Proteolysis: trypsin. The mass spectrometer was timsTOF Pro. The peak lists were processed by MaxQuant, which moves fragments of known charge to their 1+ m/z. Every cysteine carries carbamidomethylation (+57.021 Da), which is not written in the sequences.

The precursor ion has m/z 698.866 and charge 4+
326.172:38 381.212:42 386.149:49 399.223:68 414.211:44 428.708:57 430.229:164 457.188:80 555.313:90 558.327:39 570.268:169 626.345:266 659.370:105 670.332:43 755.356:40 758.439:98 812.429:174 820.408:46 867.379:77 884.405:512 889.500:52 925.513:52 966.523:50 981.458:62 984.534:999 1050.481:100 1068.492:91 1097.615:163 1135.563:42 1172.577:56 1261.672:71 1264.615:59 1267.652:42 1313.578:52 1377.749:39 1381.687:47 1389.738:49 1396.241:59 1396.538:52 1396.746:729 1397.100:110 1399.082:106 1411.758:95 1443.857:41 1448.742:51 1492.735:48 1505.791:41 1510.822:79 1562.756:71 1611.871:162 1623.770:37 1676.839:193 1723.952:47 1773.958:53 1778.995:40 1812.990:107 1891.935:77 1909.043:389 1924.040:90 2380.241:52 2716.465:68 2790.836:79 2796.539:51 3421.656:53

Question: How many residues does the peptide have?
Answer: It contains 24 residues.

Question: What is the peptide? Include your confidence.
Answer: M(+15.99)THALQWPSLTVQWLPEVTKPEGK 99%

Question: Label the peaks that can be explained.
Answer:
PEV internal	326.172
b3	386.149
PSLT internal	399.223
VQW internal	414.211
y4	430.229
b4	457.188
PEVTK internal	555.313
y5	558.327
b5	570.268
PSLTVQ internal	626.345
y6	659.370
y7	758.439
b7-CH4SO	820.408
b7-NH3	867.379
b7	884.405
y9-H2O	966.523
b8	981.458
y9	984.534
b9-H2O	1050.481
b9	1068.492
y10	1097.615
b11-H2O	1264.615
b12	1381.687
y12	1411.758
b13-NH3	1492.735
y13	1510.822
y14	1611.871
y17	1909.043

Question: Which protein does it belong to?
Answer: Histone-binding protein RBBP7 (Rbbp7, Q60973), residues 35 to 58.

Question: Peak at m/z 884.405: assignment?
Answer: m/z 884.405 is labelled b7, which refers to the first 7 residues (MTHALQW), charge 1+.